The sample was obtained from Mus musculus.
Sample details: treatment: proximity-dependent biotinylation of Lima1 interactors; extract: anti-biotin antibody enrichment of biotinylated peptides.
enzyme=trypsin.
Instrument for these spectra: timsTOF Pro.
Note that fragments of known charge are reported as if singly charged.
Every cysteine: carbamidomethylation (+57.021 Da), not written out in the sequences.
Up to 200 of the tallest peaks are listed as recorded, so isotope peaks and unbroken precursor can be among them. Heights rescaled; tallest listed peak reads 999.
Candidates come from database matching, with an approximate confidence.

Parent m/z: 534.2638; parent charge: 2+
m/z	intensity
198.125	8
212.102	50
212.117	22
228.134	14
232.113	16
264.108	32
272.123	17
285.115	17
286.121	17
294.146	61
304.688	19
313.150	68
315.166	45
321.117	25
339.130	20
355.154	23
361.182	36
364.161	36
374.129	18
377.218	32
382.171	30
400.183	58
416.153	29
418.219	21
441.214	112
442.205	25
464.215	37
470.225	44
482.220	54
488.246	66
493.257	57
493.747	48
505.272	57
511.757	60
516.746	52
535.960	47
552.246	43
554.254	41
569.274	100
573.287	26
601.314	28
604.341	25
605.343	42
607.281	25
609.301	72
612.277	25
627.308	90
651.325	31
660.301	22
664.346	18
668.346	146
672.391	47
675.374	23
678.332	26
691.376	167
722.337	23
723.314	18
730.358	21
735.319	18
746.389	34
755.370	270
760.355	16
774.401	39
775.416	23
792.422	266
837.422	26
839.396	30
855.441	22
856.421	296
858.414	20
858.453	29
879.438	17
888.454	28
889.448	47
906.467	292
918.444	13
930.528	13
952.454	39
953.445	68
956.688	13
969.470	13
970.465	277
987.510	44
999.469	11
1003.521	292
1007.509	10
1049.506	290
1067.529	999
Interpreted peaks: 212.102 -> b(2), 294.146 -> y(2), 313.150 -> b(3), 315.166 -> int. SVQ, 377.218 -> y(3)-CH4SO, 382.171 -> b(4)-H2O, 400.183 -> b(4), 441.214 -> y(3), 482.220 -> b(5)-NH3, 505.272 -> y(4)-CH4SO, 552.246 -> y(4)-NH3, 569.274 -> y(4), 604.341 -> y(5)-CH4SO, 609.301 -> b(6)-H2O, 627.308 -> b(6), 651.325 -> y(5)-NH3, 668.346 -> y(5), 691.376 -> y(6)-CH4SO, 755.370 -> y(6), 792.422 -> y(7)-CH4SO, 839.396 -> y(7)-NH3, 856.421 -> y(7), 906.467 -> y(8)-CH4SO, 952.454 -> y(8)-H2O, 953.445 -> y(8)-NH3, 970.465 -> y(8)
Possible sequences:
  PNTSVQFM(ox)K - 99%
Modifications: oxidation on M8 | Formula: C46H74N12O15S | Precursor error: +1.2 ppm | From protein: Fatty acid synthase (Fasn, P19096) | Measured neutral mass: 1066.513 Da | Order not fixed by the main ion series: M8-K9